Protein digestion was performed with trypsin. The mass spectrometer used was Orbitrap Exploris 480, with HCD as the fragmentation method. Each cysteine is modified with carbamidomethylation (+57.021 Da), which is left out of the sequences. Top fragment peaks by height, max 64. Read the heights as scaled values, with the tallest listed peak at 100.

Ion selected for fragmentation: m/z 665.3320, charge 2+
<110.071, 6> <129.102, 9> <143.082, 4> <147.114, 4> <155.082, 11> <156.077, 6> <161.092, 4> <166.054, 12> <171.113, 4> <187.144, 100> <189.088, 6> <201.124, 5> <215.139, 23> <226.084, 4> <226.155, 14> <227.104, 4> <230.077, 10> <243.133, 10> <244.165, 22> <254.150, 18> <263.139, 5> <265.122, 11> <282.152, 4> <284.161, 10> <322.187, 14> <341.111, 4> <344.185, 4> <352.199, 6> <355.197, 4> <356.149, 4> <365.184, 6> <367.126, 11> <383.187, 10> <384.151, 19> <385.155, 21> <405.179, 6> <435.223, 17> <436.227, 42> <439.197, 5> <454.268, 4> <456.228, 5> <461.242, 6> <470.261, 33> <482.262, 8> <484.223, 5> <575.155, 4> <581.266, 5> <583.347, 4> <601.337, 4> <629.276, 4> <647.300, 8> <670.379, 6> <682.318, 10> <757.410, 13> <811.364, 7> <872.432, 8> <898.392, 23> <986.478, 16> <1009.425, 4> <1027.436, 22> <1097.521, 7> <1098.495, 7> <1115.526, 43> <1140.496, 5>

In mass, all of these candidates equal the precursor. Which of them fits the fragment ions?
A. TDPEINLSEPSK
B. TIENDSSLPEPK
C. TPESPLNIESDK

B, i.e. TIENDSSLPEPK. b and y ions matched in the spectrum: 1 for A, 11 for B and 1 for C.

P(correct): 99%
Ion assignments: y1 +K at 147.114, y2 +P at 244.165, y4 +PE at 470.261, y5 +L at 583.347, y6 +S at 670.379, y7 +S at 757.410, y8 +D at 872.432, y9 +N at 986.478, y10 +E at 1115.526, b2 +TI at 215.139, b3 +E at 344.185, y1-H2O at 129.102, y2-H2O at 226.155, y3-H2O at 355.197, y10-H2O at 1097.521, y10-NH3 at 1098.495, a2 at 187.144, int SL at 201.124, int PE at 227.104, int ND at 230.077, int IE at 243.133